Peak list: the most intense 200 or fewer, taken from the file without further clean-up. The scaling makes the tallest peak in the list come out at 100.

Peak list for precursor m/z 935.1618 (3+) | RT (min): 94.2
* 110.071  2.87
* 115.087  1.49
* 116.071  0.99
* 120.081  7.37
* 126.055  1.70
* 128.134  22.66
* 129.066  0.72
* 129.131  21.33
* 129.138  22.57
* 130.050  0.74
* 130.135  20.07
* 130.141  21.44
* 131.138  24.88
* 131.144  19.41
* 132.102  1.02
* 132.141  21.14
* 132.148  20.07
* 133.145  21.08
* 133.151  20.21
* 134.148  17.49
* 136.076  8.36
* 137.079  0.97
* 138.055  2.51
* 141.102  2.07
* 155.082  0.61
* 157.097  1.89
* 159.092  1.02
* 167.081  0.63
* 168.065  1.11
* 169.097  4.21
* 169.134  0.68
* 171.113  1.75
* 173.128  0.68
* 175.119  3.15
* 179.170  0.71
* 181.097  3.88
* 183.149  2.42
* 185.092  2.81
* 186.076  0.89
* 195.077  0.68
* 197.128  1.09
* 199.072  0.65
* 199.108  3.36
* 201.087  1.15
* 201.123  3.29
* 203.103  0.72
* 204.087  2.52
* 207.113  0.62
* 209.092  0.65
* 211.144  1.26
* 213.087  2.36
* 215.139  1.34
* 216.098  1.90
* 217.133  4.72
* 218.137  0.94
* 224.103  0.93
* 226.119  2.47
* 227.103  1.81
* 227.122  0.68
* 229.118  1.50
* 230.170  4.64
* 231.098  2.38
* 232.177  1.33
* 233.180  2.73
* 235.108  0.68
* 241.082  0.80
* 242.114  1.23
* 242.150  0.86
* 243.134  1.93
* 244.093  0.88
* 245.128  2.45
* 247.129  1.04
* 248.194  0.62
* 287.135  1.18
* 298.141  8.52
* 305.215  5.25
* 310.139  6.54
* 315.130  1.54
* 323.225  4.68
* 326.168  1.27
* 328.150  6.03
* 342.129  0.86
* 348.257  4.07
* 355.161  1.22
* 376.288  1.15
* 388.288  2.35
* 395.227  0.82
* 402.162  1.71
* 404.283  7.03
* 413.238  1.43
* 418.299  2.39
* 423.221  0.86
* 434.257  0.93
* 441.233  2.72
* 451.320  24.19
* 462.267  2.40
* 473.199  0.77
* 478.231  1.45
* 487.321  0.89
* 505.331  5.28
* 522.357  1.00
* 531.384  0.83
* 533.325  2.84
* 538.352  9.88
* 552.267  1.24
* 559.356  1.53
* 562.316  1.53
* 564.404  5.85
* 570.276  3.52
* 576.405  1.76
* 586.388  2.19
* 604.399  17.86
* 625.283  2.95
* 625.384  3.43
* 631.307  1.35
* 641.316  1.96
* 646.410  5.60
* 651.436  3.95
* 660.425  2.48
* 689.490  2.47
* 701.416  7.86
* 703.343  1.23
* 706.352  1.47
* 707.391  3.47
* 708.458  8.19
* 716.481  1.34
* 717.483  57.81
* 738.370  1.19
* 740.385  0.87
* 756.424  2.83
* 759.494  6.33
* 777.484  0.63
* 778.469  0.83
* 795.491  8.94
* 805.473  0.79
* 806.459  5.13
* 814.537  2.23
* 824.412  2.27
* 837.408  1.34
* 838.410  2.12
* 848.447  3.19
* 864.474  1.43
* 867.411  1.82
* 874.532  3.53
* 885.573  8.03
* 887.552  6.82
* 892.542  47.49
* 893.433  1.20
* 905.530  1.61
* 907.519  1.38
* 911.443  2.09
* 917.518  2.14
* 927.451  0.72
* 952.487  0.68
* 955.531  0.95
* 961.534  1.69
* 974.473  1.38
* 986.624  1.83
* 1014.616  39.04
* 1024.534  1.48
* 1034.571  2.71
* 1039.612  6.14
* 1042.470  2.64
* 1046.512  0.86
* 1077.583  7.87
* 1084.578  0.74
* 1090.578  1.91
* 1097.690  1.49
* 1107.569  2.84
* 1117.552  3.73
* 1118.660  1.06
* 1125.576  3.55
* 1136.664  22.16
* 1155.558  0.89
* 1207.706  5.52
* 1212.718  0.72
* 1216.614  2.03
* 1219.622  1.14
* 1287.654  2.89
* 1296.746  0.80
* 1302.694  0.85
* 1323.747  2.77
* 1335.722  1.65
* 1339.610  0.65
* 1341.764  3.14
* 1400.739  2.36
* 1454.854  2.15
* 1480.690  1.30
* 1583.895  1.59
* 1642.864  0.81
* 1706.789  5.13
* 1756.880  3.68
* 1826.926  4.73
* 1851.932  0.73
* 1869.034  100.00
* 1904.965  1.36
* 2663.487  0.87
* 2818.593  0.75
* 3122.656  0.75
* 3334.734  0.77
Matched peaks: y1 +R at 175.119, y5 at 559.356, y8 +SSD at 848.447, y9 +I at 961.534, y10 +E at 1090.578, y11 +E at 1219.622, y13 +TC(+57.02) at 1480.690, y15 +PE at 1706.789, b1 +(+304.21)-L at 418.299, b2 +D at 533.325, b3 +I at 646.410, b4 +I at 759.494, b5 +Q at 887.552, b7 +PL at 1097.690, a2 at 505.331, intact tag at 305.215, reporter ion at 128.134, reporter ion at 129.131, reporter ion at 129.138, reporter ion at 130.135, reporter ion at 130.141, reporter ion at 131.138, reporter ion at 131.144, reporter ion at 132.141, reporter ion at 132.148, reporter ion at 133.145, reporter ion at 133.151, reporter ion at 134.148
Peptide: (+304.21)-LDIIQPLPETC(+57.02)EEISSDALTVR
Reliability: 90%
Calculated mass: 2802.4646 Da; Error: -0.4 ppm; Explained intensity: 31%; Cleavages seen: 13 of 21; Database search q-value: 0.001; Measured neutral mass: 2802.464 Da; Order not fixed by the main ion series: P6-L7, P8-E9, T10-C11, S15-D17, A18-V21

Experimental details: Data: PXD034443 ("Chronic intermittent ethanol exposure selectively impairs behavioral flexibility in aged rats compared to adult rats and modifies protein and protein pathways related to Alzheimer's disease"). The analysed material came from Rattus norvegicus. Sample conditions: material: hippocampus; time: aged (70 weeks old at start); tmt mix: ethanol gavage and water gavage rats; fraction: 20. The digesting enzyme was trypsin. Acquisition instrument: Q Exactive HF.